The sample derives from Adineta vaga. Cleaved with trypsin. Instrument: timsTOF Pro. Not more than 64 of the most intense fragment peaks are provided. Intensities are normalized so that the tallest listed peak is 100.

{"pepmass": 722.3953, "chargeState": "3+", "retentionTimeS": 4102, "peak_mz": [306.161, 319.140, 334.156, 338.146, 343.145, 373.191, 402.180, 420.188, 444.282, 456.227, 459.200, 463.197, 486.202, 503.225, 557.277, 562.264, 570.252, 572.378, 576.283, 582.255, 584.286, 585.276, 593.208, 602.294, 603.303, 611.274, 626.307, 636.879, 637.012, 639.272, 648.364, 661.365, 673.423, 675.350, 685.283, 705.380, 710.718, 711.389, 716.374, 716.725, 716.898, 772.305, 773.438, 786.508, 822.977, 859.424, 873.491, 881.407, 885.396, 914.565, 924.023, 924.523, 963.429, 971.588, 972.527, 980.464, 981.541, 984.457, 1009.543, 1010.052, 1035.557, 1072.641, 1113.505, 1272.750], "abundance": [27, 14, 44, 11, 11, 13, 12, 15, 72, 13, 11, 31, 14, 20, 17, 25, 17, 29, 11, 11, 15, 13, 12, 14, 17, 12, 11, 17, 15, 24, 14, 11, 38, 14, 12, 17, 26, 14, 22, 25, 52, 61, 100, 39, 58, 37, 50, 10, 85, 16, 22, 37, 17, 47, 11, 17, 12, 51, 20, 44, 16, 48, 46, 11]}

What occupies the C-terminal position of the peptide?
That is lysine (K).

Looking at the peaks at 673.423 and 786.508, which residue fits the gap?
They sit 113.085 apart, and that matches leucine or isoleucine (L/I) (residue mass 113.084).

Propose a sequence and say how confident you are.
#1 FGNTTVIC[Carbamidomethyl]SITGQLTKPSLK	99%

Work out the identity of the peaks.
b3+ (319.14) | internal-VIC[Carbamidomethyl] (373.19) | b4-H2O+ (402.18) | b4+ (420.19) | y4+ (444.28) | b5-H2O+ (503.23) | y5+ (572.38) | b6-H2O+ (602.29) | y12++ (636.88) | y6+ (673.42) | b7-NH3+ (716.37) | p-NH3+++ (716.73) | y13++ (716.90) | y14++ (773.44) | y7+ (786.51) | y15++ (822.98) | y16++ (873.49) | y8+ (914.57) | y17++ (924.02) | y17++ isotope (924.52) | b9-NH3+ (963.43) | y9+ (971.59) | y18-NH3++ (972.53) | b9+ (980.46) | y19++ (1009.54) | y19++ isotope (1010.05) | y10+ (1072.64) | y12+ (1272.75)

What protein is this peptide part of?
Ribosomal RNA-processing protein 43 (EDS130_LOCUS10642, A0A814UZG3, Adineta ricciae), residues 60 to 79; the same sequence is also encoded elsewhere (other genes: 2).